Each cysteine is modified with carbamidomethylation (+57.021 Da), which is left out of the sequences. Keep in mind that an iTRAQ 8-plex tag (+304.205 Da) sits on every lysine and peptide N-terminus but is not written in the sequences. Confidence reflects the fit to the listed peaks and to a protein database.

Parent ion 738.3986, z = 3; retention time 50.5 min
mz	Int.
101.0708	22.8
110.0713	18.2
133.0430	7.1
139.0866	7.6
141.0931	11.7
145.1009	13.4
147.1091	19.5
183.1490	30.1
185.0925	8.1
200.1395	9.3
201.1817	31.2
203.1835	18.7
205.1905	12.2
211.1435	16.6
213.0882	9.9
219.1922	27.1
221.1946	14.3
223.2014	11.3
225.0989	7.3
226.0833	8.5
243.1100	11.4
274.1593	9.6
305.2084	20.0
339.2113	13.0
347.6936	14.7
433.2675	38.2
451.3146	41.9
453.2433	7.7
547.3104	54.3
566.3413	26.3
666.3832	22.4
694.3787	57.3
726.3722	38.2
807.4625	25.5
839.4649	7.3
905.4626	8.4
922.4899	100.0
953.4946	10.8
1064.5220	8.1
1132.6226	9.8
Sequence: QNFIDPLQNLCDK
Est. probability: 0.99
Formula: C83[13C]14H157N25[15N]2O29S; Monoisotopic mass: 2212.1772 Da; Error: -1.4 ppm; Backbone bonds with an ion: 10 of 12; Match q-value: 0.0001
Labelled peaks: imm(Q) 101.0708, imm(C(cam)) 133.0430, internal PL-28 183.1490, internal PL 211.1435, cleaved tag 305.2084, b1 433.2675, y1 451.3146, internal PLQN 453.2433, b2 547.3104, y2 566.3413, a3 666.3832, b3 694.3787, y3 726.3722, b4 807.4625, b5-17 905.4626, b5 922.4899, y5 953.4946, y6-17 1064.5220, b7 1132.6226

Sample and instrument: Sample from Capra hircus. Recorded for this sample: strain: Anhui white goat; material: ovary; itraq mix: prepubertal and pubertal ovaries. Proteins were cut into peptides with trypsin. Spectra were acquired on Q Exactive HF.